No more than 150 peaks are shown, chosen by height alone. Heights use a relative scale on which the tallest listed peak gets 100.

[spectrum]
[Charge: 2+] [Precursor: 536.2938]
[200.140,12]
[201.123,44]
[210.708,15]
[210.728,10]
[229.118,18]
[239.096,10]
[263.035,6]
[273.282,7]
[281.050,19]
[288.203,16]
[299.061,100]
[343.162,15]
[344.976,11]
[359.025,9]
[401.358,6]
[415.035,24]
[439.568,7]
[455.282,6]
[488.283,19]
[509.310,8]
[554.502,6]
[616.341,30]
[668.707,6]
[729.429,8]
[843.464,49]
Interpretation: VENIQAELR
Conf.: near certain
Calculated mass: 1070.5720 Da
Explained intensity: 43%
Bonds covered: 5 of 8
Observed mass: 1070.573 Da
Residues the ladder does not order: V1-E2, A6-E7, L8-R9
Explained peaks:
m/z 201.123: a2+
m/z 229.118: b2+
m/z 288.203: y2+
m/z 343.162: b3+
m/z 488.283: y4+
m/z 616.341: y5+
m/z 729.429: y6+
m/z 843.464: y7+

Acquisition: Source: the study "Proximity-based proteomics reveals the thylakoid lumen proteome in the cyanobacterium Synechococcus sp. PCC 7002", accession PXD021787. The study covers Synechococcus sp. and Picosynechococcus sp. PCC 7002. In vivo biotin-phenol/H2O2 labelling, bead-beating lysis in RIPA buffer, streptavidin bead enrichment, on-bead trypsin digestion, STAGE-tip desalting; nanoLC on BEH C18 with a 160 min gradient, Q Exactive HF-X top-12 DDA; MaxQuant LFQ. Experimental condition: strain: PCC 7002; material: cells; medium: A+ medium, 37 °C, continuous light; treatment: biotin-phenol 2.5 mM 30 min then H2O2 10 mM 1 min (APEX2 labelling); extract: streptavidin enrichment of biotinylated proteins, on-bead trypsin digest. Digest: trypsin. The instrument used was Q Exactive HF-X. Processing: isotope clusters collapsed and converted to charge 1; other peaks left as measured.